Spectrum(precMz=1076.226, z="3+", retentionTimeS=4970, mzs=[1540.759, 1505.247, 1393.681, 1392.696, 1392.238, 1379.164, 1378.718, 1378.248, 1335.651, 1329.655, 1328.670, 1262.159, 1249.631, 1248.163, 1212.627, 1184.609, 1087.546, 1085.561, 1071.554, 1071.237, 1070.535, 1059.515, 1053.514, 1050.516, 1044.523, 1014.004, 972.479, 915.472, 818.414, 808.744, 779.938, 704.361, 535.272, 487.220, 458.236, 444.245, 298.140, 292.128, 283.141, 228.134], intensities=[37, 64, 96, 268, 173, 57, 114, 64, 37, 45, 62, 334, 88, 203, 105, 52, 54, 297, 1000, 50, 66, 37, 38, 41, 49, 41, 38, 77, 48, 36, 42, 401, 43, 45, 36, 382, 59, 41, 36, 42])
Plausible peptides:
* VLTFLRRGPFELEAFYSDPQGVPYPEAK | 90%
Molecular formula: C152H224N36O42
Bond coverage: 7 of 27
From protein: Heat shock protein 105 kDa (Hsph1, Q61699)
Location: 431-458
Protein's organism: Mus musculus
Observed mass: 3225.656 Da
Order taken from the database: V1-E13, A14-D18, P19-G21, P23-Y24, P25-E26
Ions assigned: 283.141 = internal PQG | 298.140 = internal PEA | 444.245 = y4 | 487.220 = internal PYPE | 704.361 = y6 | 779.938 = b13 2+ | 1070.535 = precursor-NH3 3+ | 1071.554 = b18 2+ | 1085.561 = y10 | 1212.627 = b21 2+ | 1262.159 = b22 2+ | 1392.238 = b24 2+ | 1505.247 = b26 2+ | 1540.759 = b27 2+

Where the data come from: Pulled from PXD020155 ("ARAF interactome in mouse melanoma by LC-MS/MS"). Sample organism: Mus musculus. Conditions of this sample: strain: NRAS-mutated mouse melanoma cells; material: cultured melanoma cells; medium: HAM F-12 with 10% fetal bovine serum; extract: anti-ARAF immunoprecipitation, on-bead tryptic digest. The protease used was trypsin. Acquired on Q Exactive HF-X with HCD.